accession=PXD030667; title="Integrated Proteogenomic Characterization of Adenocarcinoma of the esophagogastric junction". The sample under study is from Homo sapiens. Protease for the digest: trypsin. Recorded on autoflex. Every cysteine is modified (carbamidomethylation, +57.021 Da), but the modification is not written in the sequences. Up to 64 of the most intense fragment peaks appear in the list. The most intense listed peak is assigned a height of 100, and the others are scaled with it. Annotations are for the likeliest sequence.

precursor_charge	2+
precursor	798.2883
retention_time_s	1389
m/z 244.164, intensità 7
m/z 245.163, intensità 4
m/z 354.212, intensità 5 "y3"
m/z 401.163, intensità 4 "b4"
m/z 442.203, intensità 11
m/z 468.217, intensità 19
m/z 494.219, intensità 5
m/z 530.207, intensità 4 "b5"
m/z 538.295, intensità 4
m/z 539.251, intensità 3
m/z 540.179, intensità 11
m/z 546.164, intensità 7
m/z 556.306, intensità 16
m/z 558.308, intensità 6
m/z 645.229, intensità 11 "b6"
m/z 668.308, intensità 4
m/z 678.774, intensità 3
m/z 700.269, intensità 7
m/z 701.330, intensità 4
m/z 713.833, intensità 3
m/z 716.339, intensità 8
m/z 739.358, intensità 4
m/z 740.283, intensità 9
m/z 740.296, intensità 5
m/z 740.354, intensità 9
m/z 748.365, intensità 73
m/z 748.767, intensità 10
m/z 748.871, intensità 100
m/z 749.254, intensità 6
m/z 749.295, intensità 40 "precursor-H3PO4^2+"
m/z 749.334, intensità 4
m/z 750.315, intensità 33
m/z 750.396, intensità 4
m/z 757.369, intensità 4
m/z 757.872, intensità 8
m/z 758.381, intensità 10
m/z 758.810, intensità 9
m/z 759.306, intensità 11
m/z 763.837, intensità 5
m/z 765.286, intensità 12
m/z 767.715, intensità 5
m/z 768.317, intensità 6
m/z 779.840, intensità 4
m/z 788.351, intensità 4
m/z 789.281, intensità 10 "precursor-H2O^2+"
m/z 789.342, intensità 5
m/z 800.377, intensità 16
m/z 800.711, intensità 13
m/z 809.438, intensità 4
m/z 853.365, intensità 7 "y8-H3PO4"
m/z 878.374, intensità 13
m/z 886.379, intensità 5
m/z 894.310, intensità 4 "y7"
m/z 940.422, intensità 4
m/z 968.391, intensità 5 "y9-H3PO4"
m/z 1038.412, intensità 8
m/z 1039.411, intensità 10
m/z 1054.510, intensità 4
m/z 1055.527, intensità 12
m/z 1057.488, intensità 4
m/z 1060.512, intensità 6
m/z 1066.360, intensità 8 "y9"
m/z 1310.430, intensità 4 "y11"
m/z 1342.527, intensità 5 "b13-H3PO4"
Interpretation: VGEDEDGS(+79.97)DEEVVH (fairly confident, 95%)
Monoisotopic mass: 1594.5672 Da | Mass error: -3.2 ppm | Bonds covered: 6 of 13 | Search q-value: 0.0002 | Precursor neutral mass: 1594.562 Da | Order taken from the database: V1-E3, S8-E11, V12-H14